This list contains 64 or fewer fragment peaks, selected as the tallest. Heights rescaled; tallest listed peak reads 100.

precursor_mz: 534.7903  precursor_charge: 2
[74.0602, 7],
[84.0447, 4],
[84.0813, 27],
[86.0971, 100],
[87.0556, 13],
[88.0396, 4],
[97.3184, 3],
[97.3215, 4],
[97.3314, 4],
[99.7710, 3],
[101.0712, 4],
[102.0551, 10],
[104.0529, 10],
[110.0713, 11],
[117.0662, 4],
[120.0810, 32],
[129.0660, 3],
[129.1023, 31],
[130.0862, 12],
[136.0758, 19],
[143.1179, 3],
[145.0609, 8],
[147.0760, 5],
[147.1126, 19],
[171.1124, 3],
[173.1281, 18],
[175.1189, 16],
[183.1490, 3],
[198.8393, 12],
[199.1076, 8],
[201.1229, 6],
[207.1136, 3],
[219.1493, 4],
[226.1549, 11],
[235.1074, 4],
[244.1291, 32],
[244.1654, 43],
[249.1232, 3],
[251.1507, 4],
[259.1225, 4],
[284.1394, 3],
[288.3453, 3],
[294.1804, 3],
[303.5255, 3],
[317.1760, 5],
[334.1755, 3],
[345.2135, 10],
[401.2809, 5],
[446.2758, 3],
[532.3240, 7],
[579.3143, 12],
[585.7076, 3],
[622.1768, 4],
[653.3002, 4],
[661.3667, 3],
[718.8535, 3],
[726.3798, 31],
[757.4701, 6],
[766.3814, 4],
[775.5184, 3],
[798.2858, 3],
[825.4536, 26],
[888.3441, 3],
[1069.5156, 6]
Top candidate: SGVVFSFTPK, very high
Modifications: none
Theoretical neutral mass: 1067.5651 Da
Precursor mass error: +0.8 ppm
Matched intensity: 46%
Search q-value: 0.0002
Source protein: Putative carboxypeptidase regulatory region-containing (A0A3Q0KNW9)
Position in protein: 301-310
Species: Schistosoma mansoni
Annotation:
[74.0602, 7] T immonium,
[84.0447, 4] ?,
[84.0813, 27] K-NH3 immonium,
[86.0971, 100] ?,
[87.0556, 13] ?,
[88.0396, 4] ?,
[97.3184, 3] ?,
[97.3215, 4] ?,
[97.3314, 4] ?,
[99.7710, 3] ?,
[101.0712, 4] ?,
[102.0551, 10] ?,
[104.0529, 10] ?,
[110.0713, 11] ?,
[117.0662, 4] a2,
[120.0810, 32] F immonium,
[129.0660, 3] ?,
[129.1023, 31] y1-H2O,
[130.0862, 12] y1-NH3,
[136.0758, 19] ?,
[143.1179, 3] ?,
[145.0609, 8] b2,
[147.0760, 5] ?,
[147.1126, 19] y1,
[171.1124, 3] ?,
[173.1281, 18] ?,
[175.1189, 16] ?,
[183.1490, 3] ?,
[198.8393, 12] ?,
[199.1076, 8] ?,
[201.1229, 6] ?,
[207.1136, 3] ?,
[219.1493, 4] ?,
[226.1549, 11] y2-H2O,
[235.1074, 4] ?,
[244.1291, 32] b3,
[244.1654, 43] y2,
[249.1232, 3] ?,
[251.1507, 4] ?,
[259.1225, 4] ?,
[284.1394, 3] ?,
[288.3453, 3] ?,
[294.1804, 3] ?,
[303.5255, 3] ?,
[317.1760, 5] ?,
[334.1755, 3] VFS internal,
[345.2135, 10] y3,
[401.2809, 5] ?,
[446.2758, 3] ?,
[532.3240, 7] ?,
[579.3143, 12] y5,
[585.7076, 3] ?,
[622.1768, 4] ?,
[653.3002, 4] ?,
[661.3667, 3] ?,
[718.8535, 3] ?,
[726.3798, 31] y6,
[757.4701, 6] ?,
[766.3814, 4] ?,
[775.5184, 3] ?,
[798.2858, 3] ?,
[825.4536, 26] y7,
[888.3441, 3] ?,
[1069.5156, 6] ?

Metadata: The sample was taken from Schistosoma mansoni. Experimental condition: material: esophageal fragment; time: adult, 45 days after mouse infection. The proteins had been digested by trypsin.